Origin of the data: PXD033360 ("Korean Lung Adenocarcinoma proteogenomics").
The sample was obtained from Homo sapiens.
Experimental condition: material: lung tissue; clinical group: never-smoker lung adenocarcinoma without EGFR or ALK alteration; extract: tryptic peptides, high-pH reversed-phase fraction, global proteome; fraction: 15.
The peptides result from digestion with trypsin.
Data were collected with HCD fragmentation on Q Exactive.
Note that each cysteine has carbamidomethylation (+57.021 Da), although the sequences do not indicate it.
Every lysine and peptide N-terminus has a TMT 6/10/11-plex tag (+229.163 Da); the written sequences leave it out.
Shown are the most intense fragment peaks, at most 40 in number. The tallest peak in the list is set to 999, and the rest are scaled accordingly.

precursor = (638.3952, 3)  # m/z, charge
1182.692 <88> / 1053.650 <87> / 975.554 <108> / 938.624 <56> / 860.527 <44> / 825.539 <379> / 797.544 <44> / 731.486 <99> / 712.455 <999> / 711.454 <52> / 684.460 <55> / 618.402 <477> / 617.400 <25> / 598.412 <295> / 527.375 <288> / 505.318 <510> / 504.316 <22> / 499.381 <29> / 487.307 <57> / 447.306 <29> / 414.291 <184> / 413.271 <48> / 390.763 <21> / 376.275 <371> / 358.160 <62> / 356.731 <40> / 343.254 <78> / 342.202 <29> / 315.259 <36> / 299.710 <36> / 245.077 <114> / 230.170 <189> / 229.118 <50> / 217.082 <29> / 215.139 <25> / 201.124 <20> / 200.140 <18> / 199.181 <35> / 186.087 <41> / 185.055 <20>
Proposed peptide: IAIANIIDEIIEK
Estimated probability: 99%
PTMs: only the fixed ones
Calculated monoisotopic mass: 1912.1651 Da
Share of listed intensity explained: 93%
Cleavages seen: 12 of 12
Neutral mass: 1912.164 Da
Explained peaks: 376.275 y1, 505.318 y2, 618.402 y3, 731.486 y4, 860.527 y5, 975.554 y6, 343.254 b1, 414.291 b2, 527.375 b3, 598.412 b4, 712.455 b5, 825.539 b6, 938.624 b7, 1053.650 b8, 1182.692 b9, 487.307 y2-H2O, 315.259 a1, 499.381 a3, 684.460 a5, 797.544 a6, 186.087 int(AN), 201.124 int(ID-CO), 217.082 int(DE-CO), 229.118 int(ID), 245.077 int(DE), 342.202 int(IID), 358.160 int(IDE), 230.170 cleaved tag